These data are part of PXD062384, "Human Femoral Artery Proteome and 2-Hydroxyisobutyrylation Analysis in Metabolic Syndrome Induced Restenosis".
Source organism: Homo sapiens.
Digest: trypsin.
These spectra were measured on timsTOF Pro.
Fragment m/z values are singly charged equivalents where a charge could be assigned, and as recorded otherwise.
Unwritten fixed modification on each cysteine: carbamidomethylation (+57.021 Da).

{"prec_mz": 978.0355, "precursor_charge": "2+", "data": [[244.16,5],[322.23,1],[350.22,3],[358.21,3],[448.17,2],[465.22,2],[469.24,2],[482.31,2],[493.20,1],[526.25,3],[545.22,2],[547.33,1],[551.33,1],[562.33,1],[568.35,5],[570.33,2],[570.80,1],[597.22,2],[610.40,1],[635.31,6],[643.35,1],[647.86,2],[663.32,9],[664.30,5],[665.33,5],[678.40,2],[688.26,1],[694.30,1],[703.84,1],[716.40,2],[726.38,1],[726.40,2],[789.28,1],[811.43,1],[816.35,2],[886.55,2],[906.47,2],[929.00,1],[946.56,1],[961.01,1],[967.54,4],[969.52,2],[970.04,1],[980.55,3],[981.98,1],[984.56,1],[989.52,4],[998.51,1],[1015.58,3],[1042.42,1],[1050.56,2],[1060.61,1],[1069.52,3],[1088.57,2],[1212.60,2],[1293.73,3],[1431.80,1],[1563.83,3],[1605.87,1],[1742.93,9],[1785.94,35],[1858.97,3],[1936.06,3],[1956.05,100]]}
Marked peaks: 322.23: a3, 350.22: b3, 482.31: y4, 610.40: y5, 886.55: y7, 969.52: parent-NH3²⁺, 1015.58: y8, 1069.52: b9, 1605.87: y13, 1742.93: y14
What it could be:
* VLHGEQYLELYKPLPR (0.90)
Modifications: none; Chemical formula: C92H143N23O24; Calculated mass: 1954.0676 Da; Error: -5.7 ppm; Explained intensity: 10%; Backbone bonds with an ion: 6 of 15; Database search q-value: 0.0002; From protein: Peroxisomal multifunctional enzyme type 2 (HSD17B4, P51659); Location: 404-419; Organism: Homo sapiens; Neutral mass: 1954.056 Da